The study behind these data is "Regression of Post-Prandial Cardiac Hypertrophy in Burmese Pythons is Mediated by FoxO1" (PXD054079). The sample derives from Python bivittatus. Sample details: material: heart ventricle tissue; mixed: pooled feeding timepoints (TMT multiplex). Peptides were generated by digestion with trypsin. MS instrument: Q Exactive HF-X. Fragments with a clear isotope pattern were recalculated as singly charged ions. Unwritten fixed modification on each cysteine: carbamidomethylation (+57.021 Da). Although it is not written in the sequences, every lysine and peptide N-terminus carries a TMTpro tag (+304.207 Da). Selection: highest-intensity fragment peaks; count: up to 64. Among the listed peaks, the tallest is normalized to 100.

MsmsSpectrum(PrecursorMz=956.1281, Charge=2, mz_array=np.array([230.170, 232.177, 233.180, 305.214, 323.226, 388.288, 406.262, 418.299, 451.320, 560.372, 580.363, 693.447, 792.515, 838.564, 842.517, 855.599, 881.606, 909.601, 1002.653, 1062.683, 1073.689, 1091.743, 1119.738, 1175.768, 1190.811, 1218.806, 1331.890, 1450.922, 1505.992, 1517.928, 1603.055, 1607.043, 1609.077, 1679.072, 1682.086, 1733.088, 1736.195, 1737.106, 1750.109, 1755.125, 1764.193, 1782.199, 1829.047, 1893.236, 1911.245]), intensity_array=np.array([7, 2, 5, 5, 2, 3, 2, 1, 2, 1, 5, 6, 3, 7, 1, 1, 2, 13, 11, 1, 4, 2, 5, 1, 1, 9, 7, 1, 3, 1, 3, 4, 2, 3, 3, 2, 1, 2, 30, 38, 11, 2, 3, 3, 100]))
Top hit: TKAPLVLKE
Estimated probability: 99%
Next best: n/a
Elemental formula: C70[13C]21H158N14[15N]6O22 | Monoisotopic mass: 1910.2386 Da | Precursor error: +1.6 ppm | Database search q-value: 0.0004 | Source protein: Parkinson disease protein 7 homolog (PARK7, A0A9F5MPH5) | Species: Python bivittatus | Residues the ladder does not order: P4-L5
Interpreted peaks: y(2) +KE = 580.363, y(3) +L = 693.447, y(4) +V = 792.515, y(6) +PL = 1002.653, y(7) +A = 1073.689, y(8) +K = 1505.992, b(1) +T = 406.262, b(2) +K = 838.564, b(3) +A = 909.601, b(5) +PL = 1119.738, b(5) 2+ = 560.372, b(6) +V = 1218.806, b(7) +L = 1331.890, b(8) +K = 1764.193, a(3) = 881.606, a(5) = 1091.743, a(6) = 1190.811, a(8) = 1736.195, parent = 1911.245, internal PLVLK = 855.599, cleaved tag = 305.214